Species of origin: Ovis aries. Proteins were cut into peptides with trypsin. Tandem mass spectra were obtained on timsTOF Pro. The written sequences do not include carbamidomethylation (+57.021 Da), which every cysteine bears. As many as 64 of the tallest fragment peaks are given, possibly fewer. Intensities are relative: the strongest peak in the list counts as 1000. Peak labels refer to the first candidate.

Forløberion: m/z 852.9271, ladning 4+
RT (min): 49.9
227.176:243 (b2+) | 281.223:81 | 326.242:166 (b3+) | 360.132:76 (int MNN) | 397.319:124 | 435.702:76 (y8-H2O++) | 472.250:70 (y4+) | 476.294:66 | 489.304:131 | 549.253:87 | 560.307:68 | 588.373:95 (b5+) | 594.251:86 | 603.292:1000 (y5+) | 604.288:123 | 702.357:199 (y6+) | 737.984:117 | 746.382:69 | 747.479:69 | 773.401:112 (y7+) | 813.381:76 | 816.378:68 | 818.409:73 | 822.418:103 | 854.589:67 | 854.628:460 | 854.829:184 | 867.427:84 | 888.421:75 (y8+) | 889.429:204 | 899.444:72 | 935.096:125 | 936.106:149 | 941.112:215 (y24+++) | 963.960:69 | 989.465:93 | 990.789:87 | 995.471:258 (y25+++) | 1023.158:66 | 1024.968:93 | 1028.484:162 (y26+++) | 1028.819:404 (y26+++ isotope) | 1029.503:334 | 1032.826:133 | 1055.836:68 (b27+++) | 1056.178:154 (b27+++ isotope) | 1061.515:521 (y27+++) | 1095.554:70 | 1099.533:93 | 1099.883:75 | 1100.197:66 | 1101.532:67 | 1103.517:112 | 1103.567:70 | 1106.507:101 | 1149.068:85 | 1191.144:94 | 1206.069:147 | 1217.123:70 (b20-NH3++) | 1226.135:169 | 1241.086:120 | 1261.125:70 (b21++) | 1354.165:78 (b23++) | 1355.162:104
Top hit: LLVVYPWTQRFFEHFGDLSNADAVMNNPK
Assignment confidence: 0.90
Modifications: none
Chemical formula: C158H230N40O43S
Explained intensity: 45%
Cleavages seen: 10 of 28
Order not shown by the fragments: P6-A21, P28-K29